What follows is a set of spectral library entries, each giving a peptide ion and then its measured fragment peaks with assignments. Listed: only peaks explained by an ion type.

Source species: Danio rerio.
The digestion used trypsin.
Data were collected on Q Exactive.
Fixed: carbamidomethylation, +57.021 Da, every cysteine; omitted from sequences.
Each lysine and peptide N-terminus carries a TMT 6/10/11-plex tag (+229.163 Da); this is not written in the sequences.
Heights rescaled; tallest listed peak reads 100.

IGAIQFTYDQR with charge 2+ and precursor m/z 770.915
{120.081, 7.5} immonium F
{175.119, 10.9} y_1
{230.170, 100.0} whole tag
{286.153, 7.1} y_2-NH3
{303.178, 68.5} y_2
{315.260, 9.2} a_1
{343.255, 7.8} b_1
{400.277, 8.2} b_2
{443.317, 10.3} a_3
{471.313, 44.2} b_3
{556.400, 10.2} a_4
{584.398, 13.2} b_4
{712.458, 13.2} b_5
{1198.581, 10.5} y_10
Assignment confidence: 99%

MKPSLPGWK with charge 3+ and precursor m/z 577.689
{159.092, 13.7} immonium W
{230.171, 100.0} whole tag
{333.216, 6.8} a_1
{359.739, 4.8} b_2^2+
{361.211, 13.9} b_1
{376.275, 32.1} y_1
{408.265, 4.5} b_3^2+
{451.781, 26.3} b_4^2+
{562.351, 23.6} y_2
{619.378, 22.7} y_3
{690.475, 5.4} a_2
{716.430, 79.3} y_4
{718.475, 5.3} b_2
{902.552, 4.8} b_4
{916.547, 5.0} y_6
{1013.598, 14.3} y_7
Assignment confidence: 99%

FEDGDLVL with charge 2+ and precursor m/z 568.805
{120.081, 17.0} immonium F
{230.171, 18.2} whole tag
{377.239, 11.3} b_1
{506.284, 4.1} b_2
{621.306, 19.4} b_3
{678.329, 4.0} b_4
{793.357, 100.0} b_5
{906.437, 4.0} b_6
Assignment confidence: 99%